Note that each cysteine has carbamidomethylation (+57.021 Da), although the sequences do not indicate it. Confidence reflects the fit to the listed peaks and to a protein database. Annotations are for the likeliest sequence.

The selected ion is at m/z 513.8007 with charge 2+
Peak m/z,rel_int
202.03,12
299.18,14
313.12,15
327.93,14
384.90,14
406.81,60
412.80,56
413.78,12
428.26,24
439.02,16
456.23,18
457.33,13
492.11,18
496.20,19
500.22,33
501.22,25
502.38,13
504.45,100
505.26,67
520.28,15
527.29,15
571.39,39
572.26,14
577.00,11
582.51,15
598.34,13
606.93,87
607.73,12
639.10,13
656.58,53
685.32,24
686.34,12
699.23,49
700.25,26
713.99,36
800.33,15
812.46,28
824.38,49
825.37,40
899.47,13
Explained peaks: prec-H2O++ at 504.45 | y7++ at 406.81 | y6 at 699.23 | y5 at 571.39 | y4 at 500.22 | y7 at 812.46 | y6 isotope at 700.25 | a4 at 428.26 | b4 at 456.23 | b5 at 527.29 | y5 isotope at 572.26
Best candidate: ITIQAPIDR
Match probability: 99%
Chemical formula: C45H79N13O14
Theoretical neutral mass: 1025.5869 Da
Error: -0.1 ppm
Intensity explained: 36%
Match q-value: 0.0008

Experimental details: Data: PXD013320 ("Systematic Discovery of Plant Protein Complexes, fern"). Sample origin: Ceratopteris richardii. Experimental condition: run type: fraction series; material: frond extract; extract: native extract, size exclusion chromatography. Digested with trypsin. Mass spectrometer used: Orbitrap Fusion. Fragments were measured at unit resolution, so match them within 0.5 m/z.